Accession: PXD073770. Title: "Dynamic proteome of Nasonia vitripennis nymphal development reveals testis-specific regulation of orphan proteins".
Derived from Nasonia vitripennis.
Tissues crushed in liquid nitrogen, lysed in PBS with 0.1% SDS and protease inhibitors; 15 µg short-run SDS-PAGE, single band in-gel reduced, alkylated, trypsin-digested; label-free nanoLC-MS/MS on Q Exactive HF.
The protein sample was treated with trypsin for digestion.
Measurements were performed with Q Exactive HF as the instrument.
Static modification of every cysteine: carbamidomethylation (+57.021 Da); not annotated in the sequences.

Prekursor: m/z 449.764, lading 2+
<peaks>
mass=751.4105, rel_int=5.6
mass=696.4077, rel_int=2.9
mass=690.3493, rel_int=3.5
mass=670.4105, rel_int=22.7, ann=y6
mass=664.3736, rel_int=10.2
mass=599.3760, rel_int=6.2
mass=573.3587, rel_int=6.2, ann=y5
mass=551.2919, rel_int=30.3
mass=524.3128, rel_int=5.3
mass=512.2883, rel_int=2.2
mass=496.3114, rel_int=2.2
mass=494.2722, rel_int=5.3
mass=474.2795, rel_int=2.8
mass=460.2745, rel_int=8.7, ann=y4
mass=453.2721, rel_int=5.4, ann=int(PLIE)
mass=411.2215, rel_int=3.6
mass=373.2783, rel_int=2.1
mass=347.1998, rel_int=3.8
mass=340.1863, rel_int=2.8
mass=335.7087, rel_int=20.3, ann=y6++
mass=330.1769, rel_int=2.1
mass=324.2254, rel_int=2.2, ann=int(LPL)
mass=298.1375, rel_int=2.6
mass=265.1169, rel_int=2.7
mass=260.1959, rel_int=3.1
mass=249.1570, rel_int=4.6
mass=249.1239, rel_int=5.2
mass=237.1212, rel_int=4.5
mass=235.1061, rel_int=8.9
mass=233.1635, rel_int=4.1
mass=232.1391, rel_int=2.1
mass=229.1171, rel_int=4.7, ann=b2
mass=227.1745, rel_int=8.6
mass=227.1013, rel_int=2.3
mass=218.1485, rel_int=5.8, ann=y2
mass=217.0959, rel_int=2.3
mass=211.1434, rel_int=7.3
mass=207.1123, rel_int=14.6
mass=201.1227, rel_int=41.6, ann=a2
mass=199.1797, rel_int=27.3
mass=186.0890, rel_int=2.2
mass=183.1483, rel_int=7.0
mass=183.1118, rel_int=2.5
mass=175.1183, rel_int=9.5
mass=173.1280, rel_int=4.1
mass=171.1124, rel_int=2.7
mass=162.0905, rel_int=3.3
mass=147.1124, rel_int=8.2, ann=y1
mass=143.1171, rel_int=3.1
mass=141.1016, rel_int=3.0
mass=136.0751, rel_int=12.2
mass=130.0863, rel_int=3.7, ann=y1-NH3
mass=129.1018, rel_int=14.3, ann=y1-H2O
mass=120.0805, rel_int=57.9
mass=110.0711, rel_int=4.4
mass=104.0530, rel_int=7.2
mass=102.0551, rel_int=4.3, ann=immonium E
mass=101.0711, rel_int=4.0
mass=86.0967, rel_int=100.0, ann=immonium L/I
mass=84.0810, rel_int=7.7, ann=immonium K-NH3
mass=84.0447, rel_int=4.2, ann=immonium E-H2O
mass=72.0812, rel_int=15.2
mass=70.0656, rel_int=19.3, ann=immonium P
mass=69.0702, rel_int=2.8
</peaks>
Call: DLPLIEAK
Probability: 99%
Theoretical neutral mass: 897.5171 Da
Intensity explained: 46%
Bonds covered: 5 of 7
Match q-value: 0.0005
Organism: Nasonia vitripennis
Stretches of unproven order: D1-L2, I5-E6
Likely also present: FSIGFATR, 2+, precursor 449.74. Ions: y1 175.1183, b2 235.1061, y3 347.1998, y4 494.2722, y5 551.2919, y6 664.3736, y7 751.4105